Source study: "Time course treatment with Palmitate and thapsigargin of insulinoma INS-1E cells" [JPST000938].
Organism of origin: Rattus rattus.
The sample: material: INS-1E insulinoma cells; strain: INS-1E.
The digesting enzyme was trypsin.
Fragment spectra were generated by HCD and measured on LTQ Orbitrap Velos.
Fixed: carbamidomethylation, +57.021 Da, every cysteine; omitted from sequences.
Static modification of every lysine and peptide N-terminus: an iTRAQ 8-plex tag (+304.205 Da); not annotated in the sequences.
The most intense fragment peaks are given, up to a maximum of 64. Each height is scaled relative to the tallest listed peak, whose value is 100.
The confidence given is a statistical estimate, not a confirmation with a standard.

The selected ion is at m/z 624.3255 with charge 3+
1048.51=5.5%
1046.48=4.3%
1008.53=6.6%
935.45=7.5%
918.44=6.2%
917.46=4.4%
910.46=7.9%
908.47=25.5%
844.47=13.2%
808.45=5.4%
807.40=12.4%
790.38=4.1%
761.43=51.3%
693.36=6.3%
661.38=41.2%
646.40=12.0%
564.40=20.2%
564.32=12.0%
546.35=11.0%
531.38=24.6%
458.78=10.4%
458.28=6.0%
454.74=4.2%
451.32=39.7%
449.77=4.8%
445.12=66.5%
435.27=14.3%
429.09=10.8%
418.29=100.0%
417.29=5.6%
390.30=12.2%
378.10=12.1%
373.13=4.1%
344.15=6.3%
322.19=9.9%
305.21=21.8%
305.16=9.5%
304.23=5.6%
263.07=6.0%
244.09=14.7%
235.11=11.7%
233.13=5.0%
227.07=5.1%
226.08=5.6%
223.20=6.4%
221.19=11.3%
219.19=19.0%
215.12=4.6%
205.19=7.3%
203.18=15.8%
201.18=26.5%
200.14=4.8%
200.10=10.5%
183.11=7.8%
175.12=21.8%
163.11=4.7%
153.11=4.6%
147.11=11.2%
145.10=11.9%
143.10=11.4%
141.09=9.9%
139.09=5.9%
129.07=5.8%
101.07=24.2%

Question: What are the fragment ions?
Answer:
175.12 → y1 +R
322.19 → y2 +F
435.27 → y3 +L
564.32 → y4 +E
693.36 → y5 +E
807.40 → y6 +N
935.45 → y7 +Q
418.29 → b1 +I
546.35 → b2 +Q
661.38 → b3 +D
808.45 → b4 +F
305.16 → y2-NH3
790.38 → y6-NH3
917.46 → y7-H2O
918.44 → y7-NH3
1046.48 → y8-NH3
390.30 → a1
373.13 → internal NEE
101.07 → immonium Q
305.21 → tag ion

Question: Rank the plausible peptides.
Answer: IQDFQQNEELFR
ID confidence: 99%

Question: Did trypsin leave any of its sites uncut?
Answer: Zero missed sites.

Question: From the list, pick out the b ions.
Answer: b1, b2, b3 and b4.

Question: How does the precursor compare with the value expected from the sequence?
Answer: Calc. m/z 624.3249, error +1.0 ppm.

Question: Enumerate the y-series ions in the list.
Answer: y1, y2, y3, y4, y5, y6 and y7.